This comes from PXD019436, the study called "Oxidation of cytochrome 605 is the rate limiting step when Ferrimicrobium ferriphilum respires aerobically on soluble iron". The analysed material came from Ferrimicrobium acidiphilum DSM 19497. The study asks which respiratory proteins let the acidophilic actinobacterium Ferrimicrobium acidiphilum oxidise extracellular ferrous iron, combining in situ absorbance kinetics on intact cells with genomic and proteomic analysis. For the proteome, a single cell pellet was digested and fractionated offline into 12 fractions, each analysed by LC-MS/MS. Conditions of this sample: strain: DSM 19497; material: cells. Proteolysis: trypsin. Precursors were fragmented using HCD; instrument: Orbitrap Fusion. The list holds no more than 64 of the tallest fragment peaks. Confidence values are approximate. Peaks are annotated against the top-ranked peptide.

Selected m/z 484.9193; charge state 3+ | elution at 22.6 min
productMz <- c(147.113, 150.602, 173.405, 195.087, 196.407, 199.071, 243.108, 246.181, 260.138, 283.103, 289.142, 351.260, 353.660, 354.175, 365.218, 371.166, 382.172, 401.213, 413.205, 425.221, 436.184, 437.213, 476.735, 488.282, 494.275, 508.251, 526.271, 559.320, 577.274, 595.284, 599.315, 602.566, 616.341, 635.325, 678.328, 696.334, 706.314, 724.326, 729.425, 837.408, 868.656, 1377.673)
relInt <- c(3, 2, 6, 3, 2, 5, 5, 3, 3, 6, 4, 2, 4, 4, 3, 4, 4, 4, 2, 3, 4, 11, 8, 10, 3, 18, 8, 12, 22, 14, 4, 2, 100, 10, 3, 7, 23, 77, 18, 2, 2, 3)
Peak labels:
| m/z | ion |
|---|---|
| 147.113 | y1 |
| 246.181 | y2 |
| 488.282 | y4 |
| 559.320 | y5 |
| 616.341 | y6 |
| 729.425 | y7 |
| 365.218 | y7^2 |
| 195.087 | b2 |
| 437.213 | b4 |
| 508.251 | b5 |
| 595.284 | b6 |
| 724.326 | b7 |
| 837.408 | b8 |
| 599.315 | y6-NH3 |
| 577.274 | b6-H2O |
| 289.142 | b6-H2O^2 |
| 706.314 | b7-H2O |
| 353.660 | b7-H2O^2 |
| 696.334 | a7 |
| 243.108 | int(NQ) |
| 371.166 | int(GANQ) |
Peptide call: HGLEASEIGANQVK (99%)
Monoisotopic mass: 1451.7369 Da
Share of listed intensity explained: 80%
Precursor neutral mass: 1451.736 Da
Order taken from the database: H1-G2, L3-E4, N11-Q12